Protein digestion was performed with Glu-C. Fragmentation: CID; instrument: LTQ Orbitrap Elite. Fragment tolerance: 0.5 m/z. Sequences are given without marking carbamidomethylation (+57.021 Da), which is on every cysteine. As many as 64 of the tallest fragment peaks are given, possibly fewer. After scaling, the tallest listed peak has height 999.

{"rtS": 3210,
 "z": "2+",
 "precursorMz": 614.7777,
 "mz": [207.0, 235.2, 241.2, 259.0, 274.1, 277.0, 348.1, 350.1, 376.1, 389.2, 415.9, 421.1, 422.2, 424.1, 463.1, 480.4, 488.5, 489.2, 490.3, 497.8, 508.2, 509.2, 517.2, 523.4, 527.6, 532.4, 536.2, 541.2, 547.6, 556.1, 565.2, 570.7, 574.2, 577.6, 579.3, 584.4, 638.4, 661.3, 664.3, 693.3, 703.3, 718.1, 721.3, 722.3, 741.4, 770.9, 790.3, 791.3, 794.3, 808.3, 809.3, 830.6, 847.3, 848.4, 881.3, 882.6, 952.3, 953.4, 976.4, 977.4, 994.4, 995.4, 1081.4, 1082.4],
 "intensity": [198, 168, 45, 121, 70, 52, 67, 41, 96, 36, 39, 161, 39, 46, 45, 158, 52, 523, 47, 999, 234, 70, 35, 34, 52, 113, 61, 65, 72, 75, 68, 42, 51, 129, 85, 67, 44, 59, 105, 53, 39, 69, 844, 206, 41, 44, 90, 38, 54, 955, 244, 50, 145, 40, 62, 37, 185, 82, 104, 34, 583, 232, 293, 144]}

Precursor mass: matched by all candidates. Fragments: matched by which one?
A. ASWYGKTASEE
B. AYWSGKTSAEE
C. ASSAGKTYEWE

(B)
b and y ions with a match: 12 for A, 19 for B and 5 for C.

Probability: 0.99
Annotation: y(2) at 277.0, y(3) at 348.1, y(5) at 536.2, y(6) at 664.3, y(7) at 721.3, y(8) at 808.3, y(9) at 994.4, y(9) 2+ at 497.8, y(10) 2+ at 579.3, b(2) at 235.2, b(3) at 421.1, b(4) at 508.2, b(5) at 565.2, b(6) at 693.3, b(7) at 794.3, b(8) at 881.3, b(9) at 952.3, b(10) at 1081.4, y(2)-H2O at 259.0, y(7)-H2O at 703.3, y(8)-H2O at 790.3, y(9)-H2O at 976.4, a(2) at 207.0, b(3) 13C at 422.2, b(4) 13C at 509.2, y(7) 13C at 722.3, y(8) 13C at 809.3, b(9) 13C at 953.4, y(9) 13C at 995.4, b(10) 13C at 1082.4